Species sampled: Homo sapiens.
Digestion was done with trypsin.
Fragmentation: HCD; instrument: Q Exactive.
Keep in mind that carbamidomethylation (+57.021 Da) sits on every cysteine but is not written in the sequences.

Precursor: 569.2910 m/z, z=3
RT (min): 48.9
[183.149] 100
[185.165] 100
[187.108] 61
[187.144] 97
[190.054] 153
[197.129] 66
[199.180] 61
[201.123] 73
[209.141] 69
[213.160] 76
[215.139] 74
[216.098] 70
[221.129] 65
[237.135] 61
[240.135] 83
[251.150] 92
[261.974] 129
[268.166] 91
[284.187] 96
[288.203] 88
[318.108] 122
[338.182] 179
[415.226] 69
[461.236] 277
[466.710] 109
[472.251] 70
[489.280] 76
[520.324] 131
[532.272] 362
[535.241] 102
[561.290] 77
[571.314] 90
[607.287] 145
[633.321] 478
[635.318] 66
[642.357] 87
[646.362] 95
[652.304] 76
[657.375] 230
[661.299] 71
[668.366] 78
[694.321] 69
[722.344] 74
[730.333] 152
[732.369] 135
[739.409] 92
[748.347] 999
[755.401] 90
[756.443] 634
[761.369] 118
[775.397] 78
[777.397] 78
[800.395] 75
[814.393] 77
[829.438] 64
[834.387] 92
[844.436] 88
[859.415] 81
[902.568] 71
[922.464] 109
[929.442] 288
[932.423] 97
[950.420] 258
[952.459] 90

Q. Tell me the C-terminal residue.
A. K (lysine).

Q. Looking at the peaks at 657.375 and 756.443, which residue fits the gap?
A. A gap of 99.068 fits valine (V), residue mass 99.068.

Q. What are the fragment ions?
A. y(4) = 461.236, y(5) = 532.272, y(6) = 633.321, y(7) = 748.347, y(8) = 950.420, b(3) = 268.166, b(6) = 657.375, b(7) = 756.443, y(7)-H2O = 730.333, y(8)-H2O++ = 466.710, b(7)-NH3 = 739.409, internal W[Oxidation]D = 318.108, internal KFNV = 489.280

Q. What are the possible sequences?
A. GPIKFNVW[Oxidation]DTAGQEK (very likely, 90%)

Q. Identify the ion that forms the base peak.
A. Ion y(7) is the peak at m/z 748.347: the last 7 residues (DTAGQEK), charge 1+.